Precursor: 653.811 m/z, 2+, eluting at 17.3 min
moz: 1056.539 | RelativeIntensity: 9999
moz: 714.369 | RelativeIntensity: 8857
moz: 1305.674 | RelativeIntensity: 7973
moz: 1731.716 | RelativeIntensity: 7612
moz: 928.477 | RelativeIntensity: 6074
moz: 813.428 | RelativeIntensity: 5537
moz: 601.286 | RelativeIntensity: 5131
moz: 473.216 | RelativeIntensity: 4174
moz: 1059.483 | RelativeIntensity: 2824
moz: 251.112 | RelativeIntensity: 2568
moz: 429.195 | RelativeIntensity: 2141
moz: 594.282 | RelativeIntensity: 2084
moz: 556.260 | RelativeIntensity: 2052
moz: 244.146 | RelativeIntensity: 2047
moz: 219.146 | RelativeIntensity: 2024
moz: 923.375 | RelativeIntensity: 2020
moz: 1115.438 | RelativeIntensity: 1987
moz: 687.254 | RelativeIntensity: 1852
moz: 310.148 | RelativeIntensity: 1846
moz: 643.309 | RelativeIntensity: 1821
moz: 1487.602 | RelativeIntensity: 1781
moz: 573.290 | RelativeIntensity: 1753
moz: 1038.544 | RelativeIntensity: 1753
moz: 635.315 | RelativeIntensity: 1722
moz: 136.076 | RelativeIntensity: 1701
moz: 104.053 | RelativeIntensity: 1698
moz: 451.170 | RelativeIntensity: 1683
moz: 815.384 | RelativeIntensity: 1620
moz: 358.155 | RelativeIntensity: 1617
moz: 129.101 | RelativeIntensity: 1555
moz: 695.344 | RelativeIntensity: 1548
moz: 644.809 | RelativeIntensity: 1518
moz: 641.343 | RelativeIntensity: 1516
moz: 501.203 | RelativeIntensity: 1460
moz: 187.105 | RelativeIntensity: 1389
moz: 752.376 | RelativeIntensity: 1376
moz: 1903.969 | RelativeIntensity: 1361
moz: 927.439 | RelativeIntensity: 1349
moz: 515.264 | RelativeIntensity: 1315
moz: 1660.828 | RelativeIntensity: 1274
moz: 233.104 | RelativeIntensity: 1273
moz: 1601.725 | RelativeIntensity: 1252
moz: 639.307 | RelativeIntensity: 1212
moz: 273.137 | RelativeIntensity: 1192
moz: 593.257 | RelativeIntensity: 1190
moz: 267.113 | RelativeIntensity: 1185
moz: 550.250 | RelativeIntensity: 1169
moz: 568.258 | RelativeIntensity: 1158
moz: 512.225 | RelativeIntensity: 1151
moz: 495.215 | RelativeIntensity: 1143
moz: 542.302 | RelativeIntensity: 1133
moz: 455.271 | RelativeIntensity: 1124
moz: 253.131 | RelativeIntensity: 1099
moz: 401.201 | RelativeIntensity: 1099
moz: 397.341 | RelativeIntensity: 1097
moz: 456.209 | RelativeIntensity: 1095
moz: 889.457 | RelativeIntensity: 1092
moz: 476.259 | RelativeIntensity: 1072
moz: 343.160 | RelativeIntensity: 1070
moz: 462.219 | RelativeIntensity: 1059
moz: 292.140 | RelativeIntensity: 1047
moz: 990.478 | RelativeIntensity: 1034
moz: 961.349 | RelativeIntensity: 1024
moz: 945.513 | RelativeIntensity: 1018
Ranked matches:
1. ATHYGAIVDQMT [near certain, 99%]
PTMs: none
Chemical formula: C56H87N15O19S
Monoisotopic mass: 1305.6023 Da
Backbone bonds with an ion: 8 of 11
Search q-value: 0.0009
Organism: Homo sapiens
Precursor neutral mass: 1305.607 Da
Peaks accounted for:
| m/z | ion |
|---|---|
| 104.053 | Imm-M |
| 136.076 | Imm-Y |
| 233.104 | y2-H2O |
| 251.112 | y2 |
| 292.140 | b3-H2O |
| 310.148 | b3 |
| 343.160 | internal-VDQ |
| 358.155 | internal-HYG |
| 429.195 | internal-HYGA |
| 473.216 | b4 |
| 512.225 | b5-H2O |
| 573.290 | a6 |
| 593.257 | y5 |
| 594.282 | b11²⁺ |
| 601.286 | b6 |
| 644.809 | precursor-H2O²⁺ |
| 714.369 | b7 |
| 813.428 | b8 |
| 928.477 | b9 |
| 1038.544 | b10-H2O |
| 1056.539 | b10 |

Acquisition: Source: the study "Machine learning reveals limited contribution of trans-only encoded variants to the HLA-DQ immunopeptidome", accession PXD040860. Source species: Homo sapiens. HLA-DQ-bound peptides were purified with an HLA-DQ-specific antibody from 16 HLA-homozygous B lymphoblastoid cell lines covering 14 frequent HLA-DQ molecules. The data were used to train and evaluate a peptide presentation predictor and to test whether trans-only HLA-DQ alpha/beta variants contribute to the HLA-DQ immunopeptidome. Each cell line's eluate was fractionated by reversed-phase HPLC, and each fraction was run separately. Experimental condition: run type: fraction series; strain: IHW09063; material: HLA-homozygous B lymphoblastoid cells; medium: RPMI with 15% fetal bovine serum and sodium pyruvate; extract: HLA-DQ-bound peptides (SPVL3 antibody affinity eluate); fraction: RP-HPLC fraction 20. A protease was not used on the sample before the peptides were measured. Spectra were acquired on TripleTOF 5600.